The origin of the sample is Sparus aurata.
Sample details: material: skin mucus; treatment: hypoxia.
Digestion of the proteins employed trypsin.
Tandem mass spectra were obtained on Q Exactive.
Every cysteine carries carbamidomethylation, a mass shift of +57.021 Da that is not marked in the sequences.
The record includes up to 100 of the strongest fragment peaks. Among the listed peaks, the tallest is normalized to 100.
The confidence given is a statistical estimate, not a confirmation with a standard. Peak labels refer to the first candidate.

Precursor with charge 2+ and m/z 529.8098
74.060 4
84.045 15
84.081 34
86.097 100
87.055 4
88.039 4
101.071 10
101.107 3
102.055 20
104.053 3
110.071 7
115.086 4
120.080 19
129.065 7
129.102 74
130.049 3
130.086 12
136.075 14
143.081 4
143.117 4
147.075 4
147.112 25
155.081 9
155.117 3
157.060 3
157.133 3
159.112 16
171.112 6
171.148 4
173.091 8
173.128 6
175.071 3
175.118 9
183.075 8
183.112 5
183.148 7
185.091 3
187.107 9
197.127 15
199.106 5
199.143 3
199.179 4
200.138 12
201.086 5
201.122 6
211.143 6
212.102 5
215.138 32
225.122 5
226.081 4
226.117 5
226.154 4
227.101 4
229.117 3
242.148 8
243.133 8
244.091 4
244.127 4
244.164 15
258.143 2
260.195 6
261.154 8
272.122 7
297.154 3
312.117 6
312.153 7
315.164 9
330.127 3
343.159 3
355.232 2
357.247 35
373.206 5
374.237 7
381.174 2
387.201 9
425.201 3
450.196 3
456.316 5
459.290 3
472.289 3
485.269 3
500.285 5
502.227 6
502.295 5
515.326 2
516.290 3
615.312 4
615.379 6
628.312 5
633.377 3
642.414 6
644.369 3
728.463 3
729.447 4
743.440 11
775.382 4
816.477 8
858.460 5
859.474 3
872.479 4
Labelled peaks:
ion	m/z
imm(E-H2O)	84.045
imm(K-NH3)	84.081
imm(L/I)	86.097
imm(K)	101.107
a1	102.055
y1-H2O	129.102
y1-NH3	130.086
y1	147.112
a2	215.138
b2-H2O	225.122
b2	243.133
y2	260.195
b3-H2O	312.153
y3	357.247
internal-SSVV	373.206
y4	456.316
y6	642.414
y7	729.447
y8	816.477
Shortlist:
1. ELSSSVVPLK 0.99
Modified residues: none; Elemental formula: C47H83N11O16; Theoretical neutral mass: 1057.6019 Da; Source protein: Envoplakin-like (LOC115575925, A0A671U1Y1); Location: 373-382; Protein's organism: Sparus aurata; Order taken from the database: E1-L2, S5-V6